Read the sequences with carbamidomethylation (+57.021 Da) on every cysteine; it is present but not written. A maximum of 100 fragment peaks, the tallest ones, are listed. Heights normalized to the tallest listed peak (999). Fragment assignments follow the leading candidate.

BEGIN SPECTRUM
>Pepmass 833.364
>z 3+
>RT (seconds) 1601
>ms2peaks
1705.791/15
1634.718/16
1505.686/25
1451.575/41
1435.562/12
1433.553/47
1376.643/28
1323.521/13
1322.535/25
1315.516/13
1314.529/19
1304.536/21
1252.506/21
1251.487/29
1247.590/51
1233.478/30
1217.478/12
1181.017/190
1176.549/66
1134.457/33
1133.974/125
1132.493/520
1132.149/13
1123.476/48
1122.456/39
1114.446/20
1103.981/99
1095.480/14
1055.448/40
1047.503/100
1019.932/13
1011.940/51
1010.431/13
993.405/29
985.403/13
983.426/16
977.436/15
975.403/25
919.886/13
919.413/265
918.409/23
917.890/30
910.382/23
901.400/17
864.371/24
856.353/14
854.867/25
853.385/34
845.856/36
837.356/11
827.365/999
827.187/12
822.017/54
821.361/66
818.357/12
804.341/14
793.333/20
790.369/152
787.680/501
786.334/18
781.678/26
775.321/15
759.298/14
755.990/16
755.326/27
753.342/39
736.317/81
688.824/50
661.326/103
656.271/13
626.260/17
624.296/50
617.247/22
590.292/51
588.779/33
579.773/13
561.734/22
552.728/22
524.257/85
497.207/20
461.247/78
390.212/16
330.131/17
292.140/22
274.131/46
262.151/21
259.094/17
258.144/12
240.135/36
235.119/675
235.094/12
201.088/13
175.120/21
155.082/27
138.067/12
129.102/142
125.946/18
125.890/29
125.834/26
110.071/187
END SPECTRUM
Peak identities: y1 +R at 175.120 | y2 +S at 262.151 | y3 +Q at 390.212 | y4 +A at 461.247 | y5 +E at 590.292 | y6 +A at 661.326 | y7 +E at 790.369 | y8 +E at 919.413 | y9 +K at 1047.503 | y9 2+ at 524.257 | y10 +E at 1176.549 | y10 2+ at 588.779 | y11 +A at 1247.590 | y11 2+ at 624.296 | y12 +E at 1376.643 | y12 2+ at 688.824 | y13 +E at 1505.686 | y13 2+ at 753.342 | y14 +E at 1634.718 | y15 2+ +A at 853.385 | y16 2+ +E at 917.890 | y17 2+ +M at 983.426 | y18 2+ +G at 1011.940 | y19 2+ +S at 1055.448 | y20 2+ +P at 1103.981 | y20 3+ at 736.317 | y21 2+ +G at 1132.493 | y21 3+ at 755.326 | y22 2+ +P at 1181.017 | y22 3+ at 787.680 | b2 +HP at 235.119 | b3 +G at 292.140 | b8 at 793.333 | b9 +A at 864.371 | b10 +E at 993.405 | b10 2+ at 497.207 | b11 +E at 1122.456 | b11 2+ at 561.734 | b12 +E at 1251.487 | b12 2+ at 626.260 | b13 +A at 1322.535 | b14 +E at 1451.575 | b16 2+ +KE at 854.867 | y8-H2O at 901.400 | y10-H2O 2+ at 579.773 | y20-NH3 2+ at 1095.480 | y21-H2O 2+ at 1123.476 | b3-H2O at 274.131 | b8-H2O at 775.321 | b10-H2O at 975.403 | b11-H2O 2+ at 552.728 | b12-H2O at 1233.478 | b12-H2O 2+ at 617.247 | b13-H2O at 1304.536 | b14-H2O at 1433.553 | b16-H2O 2+ at 845.856 | b17-H2O 2+ at 910.382 | b19-H2O 2+ at 1010.431 | precursor-H2O 3+ at 827.365 | int(PG) at 155.082 | int(EA) at 201.088 | int(EK-H2O) at 240.135 | int(EK) at 258.144 | int(EE) at 259.094 | int(EAE) at 330.131 | immonium H at 110.071
Candidate peptides:
* HPGPSGMEAEEEAEKEEAEAQSR [99%]
Theoretical neutral mass: 2497.0663 Da | Explained intensity: 86% | Backbone bonds with an ion: 22 of 22 | From protein: Phostensin (Ppp1r18, Q8BQ30) | Location: 346-368 | Precursor neutral mass: 2497.070 Da | Order taken from the database: none

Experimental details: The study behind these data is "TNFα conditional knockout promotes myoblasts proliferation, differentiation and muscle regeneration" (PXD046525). The origin of the sample is Mus musculus. Digestion enzyme: trypsin. Recorded with HCD fragmentation (instrument: Orbitrap Exploris 480).